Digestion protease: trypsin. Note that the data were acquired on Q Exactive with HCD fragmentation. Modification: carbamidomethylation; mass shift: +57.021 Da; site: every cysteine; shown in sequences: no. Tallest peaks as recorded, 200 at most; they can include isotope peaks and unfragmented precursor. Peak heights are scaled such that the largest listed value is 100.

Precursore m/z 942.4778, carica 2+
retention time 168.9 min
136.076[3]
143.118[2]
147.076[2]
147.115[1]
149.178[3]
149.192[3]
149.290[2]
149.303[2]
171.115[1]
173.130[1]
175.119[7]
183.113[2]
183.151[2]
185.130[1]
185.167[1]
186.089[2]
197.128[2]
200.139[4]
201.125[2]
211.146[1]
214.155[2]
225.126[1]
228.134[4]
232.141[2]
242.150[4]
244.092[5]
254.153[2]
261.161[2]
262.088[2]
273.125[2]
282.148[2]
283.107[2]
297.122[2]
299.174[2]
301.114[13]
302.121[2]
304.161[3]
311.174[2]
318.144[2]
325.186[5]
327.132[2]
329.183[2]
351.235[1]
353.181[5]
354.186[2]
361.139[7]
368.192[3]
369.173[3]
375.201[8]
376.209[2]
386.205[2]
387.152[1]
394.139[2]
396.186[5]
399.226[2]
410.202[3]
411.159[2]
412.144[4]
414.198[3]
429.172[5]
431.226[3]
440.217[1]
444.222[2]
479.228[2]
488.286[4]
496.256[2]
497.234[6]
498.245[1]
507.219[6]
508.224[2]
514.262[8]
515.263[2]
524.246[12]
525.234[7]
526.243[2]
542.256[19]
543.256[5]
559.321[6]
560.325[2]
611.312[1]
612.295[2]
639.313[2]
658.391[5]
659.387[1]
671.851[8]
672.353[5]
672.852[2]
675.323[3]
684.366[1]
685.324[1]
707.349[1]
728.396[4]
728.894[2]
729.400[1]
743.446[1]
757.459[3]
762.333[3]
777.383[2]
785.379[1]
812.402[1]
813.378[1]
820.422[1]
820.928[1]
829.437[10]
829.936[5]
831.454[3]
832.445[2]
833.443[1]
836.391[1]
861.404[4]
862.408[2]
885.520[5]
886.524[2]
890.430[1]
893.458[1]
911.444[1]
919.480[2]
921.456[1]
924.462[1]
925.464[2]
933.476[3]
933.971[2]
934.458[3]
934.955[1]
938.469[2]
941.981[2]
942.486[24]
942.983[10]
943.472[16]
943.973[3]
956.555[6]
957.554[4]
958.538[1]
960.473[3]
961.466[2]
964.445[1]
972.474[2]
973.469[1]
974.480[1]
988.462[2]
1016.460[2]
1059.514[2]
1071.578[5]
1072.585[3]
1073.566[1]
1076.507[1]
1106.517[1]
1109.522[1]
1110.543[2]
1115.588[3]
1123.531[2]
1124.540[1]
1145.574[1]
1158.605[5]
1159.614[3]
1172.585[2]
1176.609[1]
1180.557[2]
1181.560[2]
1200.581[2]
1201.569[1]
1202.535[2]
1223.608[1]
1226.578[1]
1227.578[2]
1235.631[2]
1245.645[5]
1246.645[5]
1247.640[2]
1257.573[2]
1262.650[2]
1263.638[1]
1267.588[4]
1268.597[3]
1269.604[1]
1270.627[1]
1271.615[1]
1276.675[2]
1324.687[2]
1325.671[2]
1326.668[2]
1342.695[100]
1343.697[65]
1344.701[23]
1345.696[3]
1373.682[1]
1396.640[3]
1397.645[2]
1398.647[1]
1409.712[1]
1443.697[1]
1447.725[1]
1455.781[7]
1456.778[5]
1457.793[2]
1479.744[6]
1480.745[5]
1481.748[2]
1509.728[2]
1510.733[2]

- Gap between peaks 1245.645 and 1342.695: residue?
  For a gap of 97.050, the match is proline (P), with residue mass 97.053.

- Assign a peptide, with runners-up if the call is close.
  GAGDQLPSSDAGAVVALAER, probability 99%

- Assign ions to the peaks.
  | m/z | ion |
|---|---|
| 1342.695 | y14 |
| 1343.697 | y14+i |
| 1344.701 | y14+2i |
| 542.256 | b6 |
| 301.114 | b4 |
| 524.246 | b6-H2O |
| 671.851 | y14^2 |
| 514.262 | a6 |
| 375.201 | y3 |
| 525.234 | b6-NH3 |
| 1455.781 | y15 |
| 175.119 | y1 |
| 559.321 | y5 |
| 956.555 | y10 |
| 1245.645 | y13 |
| 672.353 | y14^2+i |
| 658.391 | y6 |
| 244.092 | int(DQ) |
| 1456.778 | y15+i |
| 1071.578 | y11 |
| 429.172 | b5 |
| 885.520 | y9 |
| 1246.645 | y13+i |
| 543.256 | b6+i |
| 1158.605 | y12 |
| 242.150 | int(QL) |
| 488.286 | y4 |
| 412.144 | b5-NH3 |
| 728.396 | y15^2 |
| 957.554 | y10+i |
| 228.134 | int(GAV) |
| 1345.696 | y14+3i |
| 414.198 | int(GDQL) |
| 933.476 | precursor-H2O^2 |
| 1072.585 | y11+i |
| 757.459 | y7 |
| 1159.614 | y12+i |
| 304.161 | y2 |
| 1324.687 | y14-H2O |
| 515.263 | a6+i |
| 1325.671 | y14-NH3 |
| 886.524 | y9+i |
| 933.971 | precursor-H2O^2+i |
| 728.894 | y15^2+i |
| 411.159 | b5-H2O |
| 560.325 | y5+i |
| 214.155 | int(QL-CO) |
| 1457.793 | y15+2i |
| 672.852 | y14^2+2i |
| 299.174 | int(AGAV) |
| 639.313 | b7 |
| 186.089 | b3 |
| 1326.668 | y14-NH3+i |
| 283.107 | b4-H2O |
| 1227.578 | b14+i |
| 183.151 | int(LP-CO) |
| 1247.640 | y13+2i |
| 302.121 | b4+i |
| 785.379 | a9 |
| 211.146 | int(LP) |
| 729.400 | y15^2+2i |
| 611.312 | a7 |
| 185.130 | int(AL) |
| 1226.578 | b14 |
| 813.378 | b9 |
| 387.152 | int(PSSD) |

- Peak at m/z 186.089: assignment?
  The signal at m/z 186.089 is annotated b3: the first 3 residues (GAG), charge 1+.